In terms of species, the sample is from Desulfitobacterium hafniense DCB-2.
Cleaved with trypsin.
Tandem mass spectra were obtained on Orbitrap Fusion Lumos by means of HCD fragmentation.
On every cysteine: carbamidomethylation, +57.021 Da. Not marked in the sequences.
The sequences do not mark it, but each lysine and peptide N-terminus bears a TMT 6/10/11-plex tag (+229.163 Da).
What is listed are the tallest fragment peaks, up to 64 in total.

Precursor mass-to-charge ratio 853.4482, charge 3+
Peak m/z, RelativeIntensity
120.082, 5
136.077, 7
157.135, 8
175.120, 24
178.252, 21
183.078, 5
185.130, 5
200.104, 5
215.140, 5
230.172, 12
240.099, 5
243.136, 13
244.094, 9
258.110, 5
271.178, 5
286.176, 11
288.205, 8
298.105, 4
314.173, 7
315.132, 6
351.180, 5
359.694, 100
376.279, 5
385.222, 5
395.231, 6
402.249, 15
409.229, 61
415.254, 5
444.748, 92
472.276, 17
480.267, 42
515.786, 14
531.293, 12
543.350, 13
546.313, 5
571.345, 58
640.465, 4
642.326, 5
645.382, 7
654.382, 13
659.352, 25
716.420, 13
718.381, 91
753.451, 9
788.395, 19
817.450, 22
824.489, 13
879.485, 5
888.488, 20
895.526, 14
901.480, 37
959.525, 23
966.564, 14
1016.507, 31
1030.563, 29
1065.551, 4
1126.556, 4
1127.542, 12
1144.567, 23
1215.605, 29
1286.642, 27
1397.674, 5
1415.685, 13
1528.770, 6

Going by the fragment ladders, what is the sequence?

The uncharged mass of the precursor at m/z 853.4482 (3+) is 2557.323 Da.

y ladder, starting at 19.018 for water plus a proton, read from the C-terminus:
y1 175.120: +156.102 = R
y2 288.205: +113.085 = L/I
y3 402.249: +114.044 = N
y4 531.293: +129.044 = E
y5 659.352: +128.059 = Q
y6 788.395: +129.043 = E
y7 901.480: +113.085 = L/I
y8 1016.507: +115.027 = D
y9 1144.567: +128.060 = Q
y10 1215.605: +71.038 = A
y11 1286.642: +71.037 = A
y12 1415.685: +129.043 = E
y13 1528.770: +113.085 = L/I
Beyond the last y ion, up to the whole peptide (MH+): 1029.56 = a gap, not read here

b ladder (N-terminus first), start = proton (1.007):
b2 415.254: +414.247 = a gap (could be A + N, or G + Q, after taking off the terminal +229.16, in either order)
b3 472.276: +57.022 = G
b4 571.345: +99.069 = V
b5 718.381: +147.036 = M(+15.99)
b6 817.450: +99.069 = V
b7 888.488: +71.038 = A
b8 959.525: +71.037 = A
b9 1030.563: +71.038 = A

Reading, N- to C-terminus: [414.247]GVM[Oxidation]VAAALEAAQDLEQENLR (unresolved stretches are given as masses). Read L as L or I.

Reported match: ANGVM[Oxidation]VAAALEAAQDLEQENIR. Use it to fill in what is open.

The gap of 414.247 is [TMT6plex]-AN, calculated 414.243.
Calculated mass 2557.301 Da; observed 2557.323 Da.

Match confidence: near certain
Marked peaks: b5+ 718.381, b4+ 571.345, y7+ 901.480, y8+ 1016.507, y10+ 1215.605, b9+ 1030.563, y11+ 1286.642, y5+ 659.352, y1+ 175.120, y9+ 1144.567, b8+ 959.525, b6+ 817.450, b7+ 888.488, y6+ 788.395, b3+ 472.276, y3+ 402.249, b9-CH4SO+ 966.564, b8-CH4SO+ 895.526, a4+ 543.350, b7-CH4SO+ 824.489, y12+ 1415.685, b5-CH4SO+ 654.382, internal LE 243.136, tag ion 230.172, y9-NH3+ 1127.542, y4+ 531.293, b6-CH4SO+ 753.451, internal QD 244.094, y2+ 288.205, internal AL-CO 157.135, internal ALE 314.173, internal AQD 315.132, y13+ 1528.770, internal EQ-H2O 240.099, internal LE-CO 215.140, internal AL 185.130, internal EQ 258.110, y12-H2O+ 1397.674, b2+ 415.254, y5-NH3+ 642.326, internal AQ 200.104, y2-NH3+ 271.178, y3-NH3+ 385.222, y9-H2O+ 1126.556